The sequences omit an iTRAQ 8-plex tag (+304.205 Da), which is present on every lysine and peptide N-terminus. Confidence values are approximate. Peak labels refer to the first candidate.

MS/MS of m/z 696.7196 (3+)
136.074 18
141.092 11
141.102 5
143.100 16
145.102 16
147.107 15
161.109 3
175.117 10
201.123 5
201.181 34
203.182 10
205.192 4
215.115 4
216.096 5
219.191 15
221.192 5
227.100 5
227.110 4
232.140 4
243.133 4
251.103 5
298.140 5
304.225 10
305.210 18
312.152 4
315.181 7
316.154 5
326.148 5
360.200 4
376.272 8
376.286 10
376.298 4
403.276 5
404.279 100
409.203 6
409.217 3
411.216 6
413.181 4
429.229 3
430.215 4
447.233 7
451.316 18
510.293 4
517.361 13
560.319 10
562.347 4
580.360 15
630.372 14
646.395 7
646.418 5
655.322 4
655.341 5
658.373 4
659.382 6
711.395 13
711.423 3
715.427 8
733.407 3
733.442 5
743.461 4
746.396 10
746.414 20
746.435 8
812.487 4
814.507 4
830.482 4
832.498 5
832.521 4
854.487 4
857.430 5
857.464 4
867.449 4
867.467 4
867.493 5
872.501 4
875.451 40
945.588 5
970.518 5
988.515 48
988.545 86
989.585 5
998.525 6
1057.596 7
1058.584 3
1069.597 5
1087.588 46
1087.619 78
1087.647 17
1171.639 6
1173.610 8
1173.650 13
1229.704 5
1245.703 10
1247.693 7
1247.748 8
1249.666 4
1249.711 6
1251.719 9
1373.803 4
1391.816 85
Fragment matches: 404.279 [b1], 136.074 [Imm-Y], 451.316 [y1], 305.210 [cleaved tag], 580.360 [y2], 630.372 [b3], 711.395 [y3], 376.286 [a1], 867.493 [y5], 812.487 [b5-H2O], 743.461 [b4], 830.482 [b5], 562.347 [y2-H2O], 1058.584 [b7]
First choice: VPEISIDYGVMEK
Reliability: 99%
PTMs: only the fixed ones
Chemical formula: C80[13C]14H154N20[15N]2O28S
Theoretical neutral mass: 2087.1434 Da
Explained intensity: 20%
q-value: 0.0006
Protein match: mannose-1-phosphate guanylyltransferase (cpsB, A0A097QU66)
Measured neutral mass: 2087.137 Da
Stretches of unproven order: P2-E3, I6-D7, G9-V10
Probable co-eluting peptide: VIESVLSQGR, charge 2, m/z 696.41; its peaks: 175.117 [y1], 232.140 [y2], 360.200 [y3], 517.361 [b2], 659.382 [y6], 746.414 [y7], 832.498 [b5], 875.451 [y8], 945.588 [b6]

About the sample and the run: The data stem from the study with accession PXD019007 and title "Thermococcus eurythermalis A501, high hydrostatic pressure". Sampled organism(s): Thermococcus eurythermalis. Sample conditions: strain: A501; material: cells; medium: Thermococcales rich medium; genome: CP008887-CP008888. Digestion protease: trypsin. Instrument: TripleTOF 5600.